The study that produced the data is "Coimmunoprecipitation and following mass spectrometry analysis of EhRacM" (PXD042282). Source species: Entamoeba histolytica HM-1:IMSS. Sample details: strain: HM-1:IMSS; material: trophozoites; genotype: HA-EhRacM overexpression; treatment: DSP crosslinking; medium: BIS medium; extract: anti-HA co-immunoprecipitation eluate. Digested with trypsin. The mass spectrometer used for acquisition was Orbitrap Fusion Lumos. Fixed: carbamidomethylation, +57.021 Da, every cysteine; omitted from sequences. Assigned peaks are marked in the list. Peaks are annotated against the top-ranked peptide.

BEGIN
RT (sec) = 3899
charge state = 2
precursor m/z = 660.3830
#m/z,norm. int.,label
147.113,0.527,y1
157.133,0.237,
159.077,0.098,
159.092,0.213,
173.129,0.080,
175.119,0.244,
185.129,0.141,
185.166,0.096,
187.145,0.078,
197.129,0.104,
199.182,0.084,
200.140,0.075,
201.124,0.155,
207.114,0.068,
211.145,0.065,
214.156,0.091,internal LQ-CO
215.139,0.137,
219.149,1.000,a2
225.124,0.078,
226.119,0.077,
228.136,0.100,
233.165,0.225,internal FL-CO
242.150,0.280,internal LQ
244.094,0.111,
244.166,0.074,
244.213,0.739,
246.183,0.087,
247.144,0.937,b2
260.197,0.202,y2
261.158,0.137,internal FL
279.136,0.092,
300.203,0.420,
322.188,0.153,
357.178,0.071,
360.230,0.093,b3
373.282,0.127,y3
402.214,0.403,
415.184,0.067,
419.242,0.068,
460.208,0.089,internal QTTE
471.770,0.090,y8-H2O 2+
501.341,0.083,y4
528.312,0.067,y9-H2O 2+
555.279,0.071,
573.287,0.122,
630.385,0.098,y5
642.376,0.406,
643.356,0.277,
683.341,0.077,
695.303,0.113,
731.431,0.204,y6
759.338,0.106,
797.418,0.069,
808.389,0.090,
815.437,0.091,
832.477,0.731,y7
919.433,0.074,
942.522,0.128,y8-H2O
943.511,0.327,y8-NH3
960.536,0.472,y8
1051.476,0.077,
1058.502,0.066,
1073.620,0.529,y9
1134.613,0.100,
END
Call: VFLQTTEQLIK
ID confidence: 0.99
Chemical formula: C61H102N14O18 | Error: +1.4 ppm | Bond coverage: 9 of 10 | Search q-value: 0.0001 | Organism: Entamoeba histolytica